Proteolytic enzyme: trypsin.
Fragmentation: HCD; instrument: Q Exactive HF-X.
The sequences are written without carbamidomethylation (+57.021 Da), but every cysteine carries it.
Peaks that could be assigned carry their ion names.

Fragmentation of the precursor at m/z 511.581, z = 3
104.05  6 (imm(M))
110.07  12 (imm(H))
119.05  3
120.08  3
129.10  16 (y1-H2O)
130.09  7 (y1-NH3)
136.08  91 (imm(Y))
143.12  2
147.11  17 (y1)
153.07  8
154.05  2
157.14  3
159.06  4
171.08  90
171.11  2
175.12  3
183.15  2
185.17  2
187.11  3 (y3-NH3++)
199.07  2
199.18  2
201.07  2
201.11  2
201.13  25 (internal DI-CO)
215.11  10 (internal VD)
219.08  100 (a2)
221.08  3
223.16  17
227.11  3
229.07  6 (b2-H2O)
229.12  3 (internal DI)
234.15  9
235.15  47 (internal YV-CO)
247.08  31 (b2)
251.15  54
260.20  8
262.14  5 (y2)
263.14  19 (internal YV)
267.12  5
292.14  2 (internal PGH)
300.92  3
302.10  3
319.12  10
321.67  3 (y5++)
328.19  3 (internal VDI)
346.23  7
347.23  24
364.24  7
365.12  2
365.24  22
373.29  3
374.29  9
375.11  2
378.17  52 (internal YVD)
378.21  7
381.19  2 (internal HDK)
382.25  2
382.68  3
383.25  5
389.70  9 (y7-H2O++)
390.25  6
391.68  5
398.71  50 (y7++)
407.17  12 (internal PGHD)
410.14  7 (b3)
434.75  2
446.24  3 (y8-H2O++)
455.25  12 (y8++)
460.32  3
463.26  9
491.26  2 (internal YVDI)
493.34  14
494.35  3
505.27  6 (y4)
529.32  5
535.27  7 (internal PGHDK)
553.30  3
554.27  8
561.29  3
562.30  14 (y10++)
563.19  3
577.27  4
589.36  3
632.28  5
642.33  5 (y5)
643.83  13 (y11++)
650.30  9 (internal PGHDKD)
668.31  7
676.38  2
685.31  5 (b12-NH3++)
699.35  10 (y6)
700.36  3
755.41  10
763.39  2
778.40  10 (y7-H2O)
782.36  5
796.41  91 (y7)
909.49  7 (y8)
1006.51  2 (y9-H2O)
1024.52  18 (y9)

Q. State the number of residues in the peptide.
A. 13 residues long.

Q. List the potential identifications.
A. DMYVDIPGHDKDK
Certainty: confident, 99%
Other possibilities: nothing close

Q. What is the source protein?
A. Regulatory protein MsrR (CKN69_10095, A0A5F0MC31, Carnobacterium divergens), residues 106 to 118; the same sequence is also encoded elsewhere (other genes: 1).